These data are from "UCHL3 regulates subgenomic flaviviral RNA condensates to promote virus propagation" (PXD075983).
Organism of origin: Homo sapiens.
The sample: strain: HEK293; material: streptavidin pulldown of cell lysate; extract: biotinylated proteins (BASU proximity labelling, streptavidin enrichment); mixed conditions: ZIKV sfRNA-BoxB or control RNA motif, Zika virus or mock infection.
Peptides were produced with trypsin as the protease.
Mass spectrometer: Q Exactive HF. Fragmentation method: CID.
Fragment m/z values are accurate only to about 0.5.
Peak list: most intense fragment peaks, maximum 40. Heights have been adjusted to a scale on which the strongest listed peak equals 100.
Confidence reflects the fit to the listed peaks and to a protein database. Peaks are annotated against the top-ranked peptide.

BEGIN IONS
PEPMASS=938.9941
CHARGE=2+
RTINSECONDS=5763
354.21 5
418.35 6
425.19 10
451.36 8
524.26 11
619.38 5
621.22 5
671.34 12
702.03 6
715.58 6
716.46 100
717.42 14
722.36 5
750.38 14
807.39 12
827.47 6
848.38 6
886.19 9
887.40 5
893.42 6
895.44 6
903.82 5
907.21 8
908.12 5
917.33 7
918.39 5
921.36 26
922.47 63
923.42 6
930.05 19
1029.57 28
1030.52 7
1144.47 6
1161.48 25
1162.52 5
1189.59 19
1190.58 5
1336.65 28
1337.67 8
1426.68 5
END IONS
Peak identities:
| m/z | ion |
|---|---|
| 451.36 | y1 |
| 619.38 | y3 |
| 716.46 | y4 |
| 1029.57 | y7 |
| 1189.59 | y8 |
| 1336.65 | y9 |
| 848.38 | b7 |
| 1161.48 | b10 |
| 1426.68 | b13 |
| 827.47 | y5-H2O |
| 354.21 | b3-NH3 |
| 425.19 | b4-NH3 |
| 524.26 | b5-NH3 |
| 671.34 | b6-NH3 |
| 917.33 | b8-H2O |
| 1144.47 | b10-NH3 |
| 930.05 | p-H2O^2 |
| 717.42 | y4+i |
| 1030.52 | y7+i |
| 1162.52 | b10+i |
| 1190.58 | y8+i |
| 1337.67 | y9+i |
Interpretation: QELAVFC[+57.0215]SPEPPAK[+304.2071] (prob. 90%)
Modifications: carbamidomethylation on C7 and a TMTpro tag on K14
Theoretical neutral mass: 1875.9725 Da
Mass error: +0.6 ppm
Bonds covered: 6 of 13
Neutral mass: 1875.974 Da
Order taken from the database: Q1-V5, S8-E10, P12-A13